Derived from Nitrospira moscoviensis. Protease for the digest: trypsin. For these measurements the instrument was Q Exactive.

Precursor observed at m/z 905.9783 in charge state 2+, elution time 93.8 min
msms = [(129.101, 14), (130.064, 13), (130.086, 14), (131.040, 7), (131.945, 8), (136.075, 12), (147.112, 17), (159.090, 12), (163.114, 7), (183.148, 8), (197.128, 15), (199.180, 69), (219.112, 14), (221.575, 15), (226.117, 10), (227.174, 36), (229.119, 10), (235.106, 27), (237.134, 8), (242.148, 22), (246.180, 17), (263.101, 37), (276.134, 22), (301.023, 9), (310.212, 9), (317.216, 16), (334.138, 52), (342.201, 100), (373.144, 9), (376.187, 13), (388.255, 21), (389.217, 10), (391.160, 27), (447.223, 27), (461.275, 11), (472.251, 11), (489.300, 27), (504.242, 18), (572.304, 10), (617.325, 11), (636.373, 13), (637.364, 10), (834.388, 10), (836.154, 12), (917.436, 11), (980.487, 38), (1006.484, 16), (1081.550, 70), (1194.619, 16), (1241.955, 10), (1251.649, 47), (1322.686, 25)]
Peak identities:
- y1, 147.112
- y2, 246.180
- y3, 317.216
- y4, 388.255
- y5, 489.300
- y6, 636.373
- y10, 1081.550
- y11, 1194.619
- y12, 1251.649
- y13, 1322.686
- b2, 227.174
- b3, 342.201
- b6, 617.325
- y1-H2O, 129.101
- y1-NH3, 130.086
- a2, 199.180
- internal-FA, 219.112
- internal-LD, 229.119
- internal-DF-CO, 235.106
- internal-AGI, 242.148
- internal-DF, 263.101
- internal-QF, 276.134
- internal-DFA, 334.138
- internal-LDF, 376.187
- internal-FAGI, 389.217
- internal-DFAG, 391.160
- internal-LDFA, 447.223
Assignment: LLDFAGITSEQFTAAVK
Match confidence: confident
Modifications: none
Formula: C83H131N19O26
Calculated monoisotopic mass: 1809.9513 Da
Precursor error: -5.1 ppm
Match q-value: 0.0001
Protein match: DUF5069 domain-containing protein (NITMOv2_2389, A0A0K2GD62)
Species: Nitrospira moscoviensis